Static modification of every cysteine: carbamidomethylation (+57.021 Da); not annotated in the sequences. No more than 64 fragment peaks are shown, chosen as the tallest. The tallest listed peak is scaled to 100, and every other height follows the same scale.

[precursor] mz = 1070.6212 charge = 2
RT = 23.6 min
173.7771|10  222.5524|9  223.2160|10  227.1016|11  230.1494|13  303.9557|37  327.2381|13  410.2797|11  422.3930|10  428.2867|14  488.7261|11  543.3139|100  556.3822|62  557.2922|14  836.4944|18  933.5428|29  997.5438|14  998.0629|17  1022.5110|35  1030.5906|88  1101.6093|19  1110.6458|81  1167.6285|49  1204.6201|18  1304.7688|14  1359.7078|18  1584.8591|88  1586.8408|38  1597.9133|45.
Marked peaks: y5 at 543.31, y8 at 836.49, y9 at 933.54, y10 at 1030.59, y11 at 1101.61, y13 at 1359.71, y15 at 1584.86, b3 at 327.24, b4 at 428.29, b5 at 556.38, b10 at 1110.65, b12 at 1304.77, b15 at 1597.91, y19-NH3++ at 998.06, b4-H2O at 410.28, internal-PE at 227.10, internal-TK at 230.15
Candidates:
  KVVTKPKEEAPPPPVPEVAK (confidence 0.90)
Modifications: none; Cleavages seen: 9 of 19; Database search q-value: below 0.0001; Protein: Titin (Ttn, E9Q8N1); Taxon: Mus musculus; Precursor neutral mass: 2139.228 Da; Stretches of unproven order: K1-V3, P6-K7, P13-V15, P16-K20

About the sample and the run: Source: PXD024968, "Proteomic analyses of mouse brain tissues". Sample from Mus musculus. Digestion: trypsin. The peptide ions were fragmented by HCD; the mass spectrometer was Q Exactive HF.